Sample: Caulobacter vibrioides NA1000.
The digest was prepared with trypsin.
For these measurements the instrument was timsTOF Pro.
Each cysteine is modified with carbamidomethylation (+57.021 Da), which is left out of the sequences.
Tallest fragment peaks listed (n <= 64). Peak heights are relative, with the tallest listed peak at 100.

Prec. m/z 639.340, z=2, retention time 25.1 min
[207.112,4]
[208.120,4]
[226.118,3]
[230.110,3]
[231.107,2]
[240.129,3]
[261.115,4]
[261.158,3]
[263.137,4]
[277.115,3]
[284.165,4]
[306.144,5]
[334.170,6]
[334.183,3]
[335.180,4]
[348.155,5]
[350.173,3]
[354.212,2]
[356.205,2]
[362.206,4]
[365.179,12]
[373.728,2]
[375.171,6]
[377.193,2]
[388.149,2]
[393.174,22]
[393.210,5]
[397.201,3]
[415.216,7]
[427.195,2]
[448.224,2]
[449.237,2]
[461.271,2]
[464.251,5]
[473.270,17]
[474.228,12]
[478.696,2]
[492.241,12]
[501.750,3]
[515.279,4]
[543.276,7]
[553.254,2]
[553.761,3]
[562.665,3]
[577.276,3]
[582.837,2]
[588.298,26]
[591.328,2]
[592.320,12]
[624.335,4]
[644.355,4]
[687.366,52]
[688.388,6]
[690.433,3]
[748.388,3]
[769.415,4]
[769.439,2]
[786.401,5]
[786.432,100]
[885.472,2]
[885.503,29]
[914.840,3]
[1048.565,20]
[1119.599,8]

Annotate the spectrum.
y4	473.270
y5	588.298
y6	687.366
y7	786.432
y8	885.503
y9	1048.565
y10	1119.599
b3	230.110
b4	393.174
b5	492.241
y3-H2O	354.212
y6-H2O 2+	335.180
y7-NH3	769.415
b5-H2O	474.228
a4	365.179
a5	464.251
int. QP	226.118
int. YV	263.137
int. AAY	306.144
int. YVV	362.206
int. VVDT	415.216
int. YVVV	461.271

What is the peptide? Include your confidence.
SAAYVVVDTQPK (99%)

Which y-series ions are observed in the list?
y4, y5, y6, y7, y8, y9 and y10.